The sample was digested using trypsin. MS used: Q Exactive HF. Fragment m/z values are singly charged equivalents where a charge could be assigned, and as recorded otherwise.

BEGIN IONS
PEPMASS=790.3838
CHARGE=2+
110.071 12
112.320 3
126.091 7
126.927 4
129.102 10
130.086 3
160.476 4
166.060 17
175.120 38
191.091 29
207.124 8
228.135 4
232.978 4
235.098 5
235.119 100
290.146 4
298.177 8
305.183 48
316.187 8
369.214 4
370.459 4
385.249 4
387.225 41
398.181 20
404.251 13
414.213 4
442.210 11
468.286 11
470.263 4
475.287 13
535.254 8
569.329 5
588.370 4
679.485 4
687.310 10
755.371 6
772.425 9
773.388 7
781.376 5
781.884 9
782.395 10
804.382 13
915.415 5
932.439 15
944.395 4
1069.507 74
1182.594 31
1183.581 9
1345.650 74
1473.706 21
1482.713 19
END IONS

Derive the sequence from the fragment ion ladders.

With m/z 790.3838 and charge 2+, the precursor has a neutral mass of 1578.753 Da.

In the y series, reading runs from the C-terminus and begins at water plus a proton (19.018):
y1 175.120: +156.102 = R
y2 290.146: +115.026 = D
y(n) 804.382: +514.236 = an open gap
y(n) 932.439: +128.057 = Q
y(n) 1069.507: +137.068 = H
y(n) 1182.594: +113.087 = L/I
y(n) 1345.650: +163.056 = Y
y(n) 1482.713: +137.063 = H
What remains between the final y ion and the whole peptide (MH+)? 97.05 = P

Series: b; read from: N-terminus; start: a proton (1.007):
b2 235.119: +234.112 = a mass that would fit A + Y, or F + S, or H + P
b3 398.181: +163.062 = Y

Sequence with mass gaps: PHYLHQ(514.236 Da)DR. L = Leu or Ile.

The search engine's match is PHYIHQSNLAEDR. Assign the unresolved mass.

Gap 514.236 -> SNLAE (514.239)
Calculated mass 1578.754 Da; observed 1578.753 Da.

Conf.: 99%
Fragment annotation:
Imm-H 110.07
y1 175.12
a2 207.12
internal NL 228.14
b2 235.12
y2 290.15
b3 398.18
internal HYI 414.21
y9++ 535.25
p-H2O++ 781.38
p-NH3++ 781.88
y7 804.38
y8-NH3 915.42
y8 932.44
y9 1069.51
y10 1182.59
y11 1345.65
y12 1482.71